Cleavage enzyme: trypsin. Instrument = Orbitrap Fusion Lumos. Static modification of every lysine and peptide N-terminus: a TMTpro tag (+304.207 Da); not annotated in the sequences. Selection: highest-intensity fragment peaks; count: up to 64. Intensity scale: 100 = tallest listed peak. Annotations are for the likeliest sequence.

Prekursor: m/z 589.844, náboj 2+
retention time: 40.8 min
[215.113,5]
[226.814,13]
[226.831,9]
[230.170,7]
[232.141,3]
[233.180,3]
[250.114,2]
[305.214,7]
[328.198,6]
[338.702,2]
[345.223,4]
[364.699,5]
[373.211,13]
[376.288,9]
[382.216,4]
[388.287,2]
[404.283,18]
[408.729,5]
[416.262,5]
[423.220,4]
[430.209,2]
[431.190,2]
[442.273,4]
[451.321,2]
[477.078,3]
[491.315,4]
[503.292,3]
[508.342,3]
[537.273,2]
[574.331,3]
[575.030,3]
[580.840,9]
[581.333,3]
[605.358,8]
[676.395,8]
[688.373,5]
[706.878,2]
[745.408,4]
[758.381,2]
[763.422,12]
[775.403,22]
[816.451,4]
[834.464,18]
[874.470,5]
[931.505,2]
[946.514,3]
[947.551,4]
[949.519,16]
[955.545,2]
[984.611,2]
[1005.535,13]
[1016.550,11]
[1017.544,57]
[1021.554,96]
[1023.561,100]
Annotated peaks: 232.141 (y2), 345.223 (y3), 416.262 (y4), 503.292 (y5), 574.331 (y6), 688.373 (y7), 775.403 (y8), 404.283 (b1), 491.315 (b2), 605.358 (b3), 676.395 (b4), 763.422 (b5), 834.464 (b6), 947.551 (b7), 215.113 (y2-NH3), 328.198 (y3-NH3), 758.381 (y8-NH3), 816.451 (b6-H2O), 376.288 (a1), 580.840 (precursor-H2O^2), 581.333 (precursor-NH3^2), 305.214 (cleaved tag)
Possible peptides: {"VSNASALGR": "confident"}
PTMs: only the fixed ones
Molecular formula: C43[13C]7H88N14[15N]2O16
Calculated mass: 1177.6740 Da
Share of listed intensity explained: 29%
Cleavages seen: 7 of 8
Neutral mass: 1177.673 Da
Residues the ladder does not order: G8-R9